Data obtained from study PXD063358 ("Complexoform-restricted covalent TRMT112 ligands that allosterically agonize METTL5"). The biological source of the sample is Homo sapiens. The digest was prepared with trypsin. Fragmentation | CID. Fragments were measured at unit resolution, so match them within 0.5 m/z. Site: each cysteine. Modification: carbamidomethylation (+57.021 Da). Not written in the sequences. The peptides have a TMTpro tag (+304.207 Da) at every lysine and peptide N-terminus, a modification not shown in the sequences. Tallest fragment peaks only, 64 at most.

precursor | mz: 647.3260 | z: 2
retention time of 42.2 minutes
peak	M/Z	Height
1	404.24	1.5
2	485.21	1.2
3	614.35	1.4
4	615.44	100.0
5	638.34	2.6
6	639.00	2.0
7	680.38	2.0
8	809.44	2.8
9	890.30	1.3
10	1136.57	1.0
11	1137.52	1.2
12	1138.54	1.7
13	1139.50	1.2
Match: VFEEYM(+15.99)R
How sure: 0.90
Also possible: n/a
Chemical formula: C52[13C]7H89N11[15N]2O17S; Share of listed intensity explained: 8%; Cleavages seen: 3 of 6; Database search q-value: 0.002; From protein: Thioredoxin reductase-like selenoprotein T (SELENOT, P62341); Organism: Homo sapiens; Residues the ladder does not order: F2-E3, Y5-R7
Peak identities: y3 +YM(+15.99)R at 485.21, b1 +V at 404.24, b3 +FE at 680.38, b4 +E at 809.44, p-H2O 2+ at 638.34